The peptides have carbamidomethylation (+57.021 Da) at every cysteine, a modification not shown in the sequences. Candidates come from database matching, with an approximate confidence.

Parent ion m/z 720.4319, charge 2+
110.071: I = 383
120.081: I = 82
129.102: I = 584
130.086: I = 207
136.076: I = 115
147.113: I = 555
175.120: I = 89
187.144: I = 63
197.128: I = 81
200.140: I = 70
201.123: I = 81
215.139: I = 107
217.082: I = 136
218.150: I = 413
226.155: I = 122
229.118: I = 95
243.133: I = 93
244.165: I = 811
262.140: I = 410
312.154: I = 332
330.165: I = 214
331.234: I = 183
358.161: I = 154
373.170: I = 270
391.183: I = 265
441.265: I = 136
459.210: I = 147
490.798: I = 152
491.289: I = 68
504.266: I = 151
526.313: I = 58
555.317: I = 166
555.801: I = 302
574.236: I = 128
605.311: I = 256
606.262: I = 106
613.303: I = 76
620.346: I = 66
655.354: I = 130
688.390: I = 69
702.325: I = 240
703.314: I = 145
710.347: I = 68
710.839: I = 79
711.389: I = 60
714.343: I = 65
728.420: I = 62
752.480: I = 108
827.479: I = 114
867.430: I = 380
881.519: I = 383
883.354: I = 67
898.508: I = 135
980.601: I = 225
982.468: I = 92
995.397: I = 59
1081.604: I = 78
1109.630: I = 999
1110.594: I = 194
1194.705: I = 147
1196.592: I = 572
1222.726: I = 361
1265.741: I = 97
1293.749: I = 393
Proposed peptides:
1. LRQQLIEVEIAK, probability 0.99
Chemical formula: C64H114N18O19 | Calculated monoisotopic mass: 1438.8508 Da | Precursor mass error: -1.1 ppm | Explained intensity: 41% | Measured neutral mass: 1438.849 Da
Fragment annotation: 147.113 y(1), 218.150 y(2), 331.234 y(3), 688.390 y(6), 526.313 b(4), 752.480 b(6), 881.519 b(7), 441.265 b(7)^2, 980.601 b(8), 490.798 b(8)^2, 1109.630 b(9), 555.317 b(9)^2, 1222.726 b(10), 1293.749 b(11), 129.102 y(1)-18, 130.086 y(1)-17, 200.140 y(2)-18, 201.123 y(2)-17, 358.161 internal EVE

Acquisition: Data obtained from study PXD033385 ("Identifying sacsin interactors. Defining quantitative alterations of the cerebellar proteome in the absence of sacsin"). The study covers Homo sapiens and Mus musculus. Recorded for this sample: strain: C57BL/6; material: cerebellum; genotype: Sacs knockout; extract: whole tissue lysate (8 M urea); method: Orbitrap Exploris 480. enzyme=trypsin. For these spectra the fragmentation method was HCD.